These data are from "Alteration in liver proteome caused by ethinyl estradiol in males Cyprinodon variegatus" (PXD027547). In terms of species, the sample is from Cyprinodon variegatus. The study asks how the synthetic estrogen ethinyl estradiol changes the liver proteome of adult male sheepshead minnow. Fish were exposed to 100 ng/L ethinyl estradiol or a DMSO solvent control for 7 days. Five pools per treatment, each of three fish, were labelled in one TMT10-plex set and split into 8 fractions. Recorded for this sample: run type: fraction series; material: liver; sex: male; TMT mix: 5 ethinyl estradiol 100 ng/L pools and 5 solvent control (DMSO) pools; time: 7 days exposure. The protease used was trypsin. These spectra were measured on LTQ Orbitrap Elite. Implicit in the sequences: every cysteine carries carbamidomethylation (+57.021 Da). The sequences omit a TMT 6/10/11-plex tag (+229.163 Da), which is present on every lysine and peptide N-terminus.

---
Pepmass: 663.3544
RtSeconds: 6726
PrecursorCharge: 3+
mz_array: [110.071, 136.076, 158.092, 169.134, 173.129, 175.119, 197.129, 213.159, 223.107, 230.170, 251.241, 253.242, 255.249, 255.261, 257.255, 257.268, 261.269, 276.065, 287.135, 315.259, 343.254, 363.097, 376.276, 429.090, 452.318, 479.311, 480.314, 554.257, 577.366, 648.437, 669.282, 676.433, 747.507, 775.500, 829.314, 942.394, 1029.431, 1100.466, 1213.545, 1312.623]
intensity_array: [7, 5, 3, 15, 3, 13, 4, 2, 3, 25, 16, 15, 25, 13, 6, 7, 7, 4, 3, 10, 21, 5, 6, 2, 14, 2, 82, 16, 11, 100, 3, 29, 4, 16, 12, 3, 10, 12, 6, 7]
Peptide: IHPVVLASICDSYER (99%)
Modifications: only the fixed ones | Molecular formula: C85[13C]4H143N22[15N]O26S | Monoisotopic mass: 1987.0400 Da | Precursor mass error: +0.7 ppm | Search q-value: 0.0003 | Protein match: Eukaryotic translation initiation factor 3 subunit F (EIF3F, A0A3Q2CT73) | Protein positions: 10-24 | Species: Cyprinodon variegatus | Precursor neutral mass: 1987.041 Da | Order taken from the database: S12-E14
Peak identities: imm H at 110.071, imm Y at 136.076, y1-NH3 at 158.092, PV-CO internal at 169.134, y1 at 175.119, PV internal at 197.129, VL internal at 213.159, whole tag at 230.170, CD internal at 276.065, y2-NH3 at 287.135, a1 at 315.259, b1 at 343.254, CDS internal at 363.097, a2 at 452.318, b2 at 480.314, y4 at 554.257, b3 at 577.366, a4 at 648.437, y5 at 669.282, b4 at 676.433, a5 at 747.507, b5 at 775.500, y6 at 829.314, y7 at 942.394, y8 at 1029.431, y9 at 1100.466, y10 at 1213.545, y11 at 1312.623